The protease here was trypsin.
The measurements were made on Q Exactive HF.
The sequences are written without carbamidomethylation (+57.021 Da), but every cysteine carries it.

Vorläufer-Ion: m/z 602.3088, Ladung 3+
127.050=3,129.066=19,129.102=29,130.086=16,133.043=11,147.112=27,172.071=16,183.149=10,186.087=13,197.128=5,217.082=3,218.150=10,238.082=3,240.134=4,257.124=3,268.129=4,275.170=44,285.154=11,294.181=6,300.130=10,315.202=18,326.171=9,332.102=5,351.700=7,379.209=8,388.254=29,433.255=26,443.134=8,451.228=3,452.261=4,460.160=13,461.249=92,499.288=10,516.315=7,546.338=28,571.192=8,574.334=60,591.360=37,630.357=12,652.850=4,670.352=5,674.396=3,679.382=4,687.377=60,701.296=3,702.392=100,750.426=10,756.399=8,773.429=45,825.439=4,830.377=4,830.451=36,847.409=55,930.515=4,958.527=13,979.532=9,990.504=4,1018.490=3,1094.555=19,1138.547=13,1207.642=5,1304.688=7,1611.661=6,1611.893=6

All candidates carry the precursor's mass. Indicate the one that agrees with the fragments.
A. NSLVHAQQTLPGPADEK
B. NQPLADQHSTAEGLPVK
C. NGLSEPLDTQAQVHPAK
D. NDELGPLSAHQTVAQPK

C
Series b and y, matched ions: 1 for A, 1 for B, 13 for C and 2 for D.

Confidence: 0.99
Fragment matches: 129.102 [y1-H2O]; 147.112 [y1]; 1094.555 [y10]; 315.202 [y3]; 130.086 [y1-NH3]; 172.071 [b2]; 285.154 [b3]; 750.426 [y7]; 218.150 [y2]; 979.532 [y9]; 1304.688 [y12]; 1207.642 [y11]; 679.382 [y6]; 268.129 [b3-NH3]; 652.850 [y12(2+)]; 452.261 [y4]